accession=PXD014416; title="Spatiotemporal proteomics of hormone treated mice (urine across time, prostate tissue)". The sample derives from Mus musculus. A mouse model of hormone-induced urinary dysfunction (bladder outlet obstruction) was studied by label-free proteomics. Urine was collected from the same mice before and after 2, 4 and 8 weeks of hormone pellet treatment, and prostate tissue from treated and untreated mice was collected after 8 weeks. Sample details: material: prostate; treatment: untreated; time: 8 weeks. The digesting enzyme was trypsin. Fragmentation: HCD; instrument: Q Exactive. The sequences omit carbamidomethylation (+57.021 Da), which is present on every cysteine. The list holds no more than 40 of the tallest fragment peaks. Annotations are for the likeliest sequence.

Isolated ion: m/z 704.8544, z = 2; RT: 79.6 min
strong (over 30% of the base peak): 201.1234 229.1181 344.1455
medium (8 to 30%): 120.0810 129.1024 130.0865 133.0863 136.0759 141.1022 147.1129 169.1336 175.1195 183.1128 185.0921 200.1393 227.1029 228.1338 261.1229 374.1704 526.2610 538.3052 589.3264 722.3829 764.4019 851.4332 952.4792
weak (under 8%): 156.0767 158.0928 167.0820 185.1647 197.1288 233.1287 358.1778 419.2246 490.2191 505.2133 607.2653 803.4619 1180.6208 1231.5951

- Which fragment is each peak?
  147.1129 y1, 538.3052 y4, 764.4019 y6, 851.4332 y7, 952.4792 y8, 229.1181 b2, 344.1455 b3, 129.1024 y1-18, 130.0865 y1-17, 201.1234 a2, 167.0820 internal SP-18, 185.0921 internal SP, 227.1029 internal PE, 374.1704 internal PEF, 505.2133 internal PEFM, 120.0810 immonium F

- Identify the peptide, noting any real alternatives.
  DIDITSPEFMIK
Confidence in the match: confident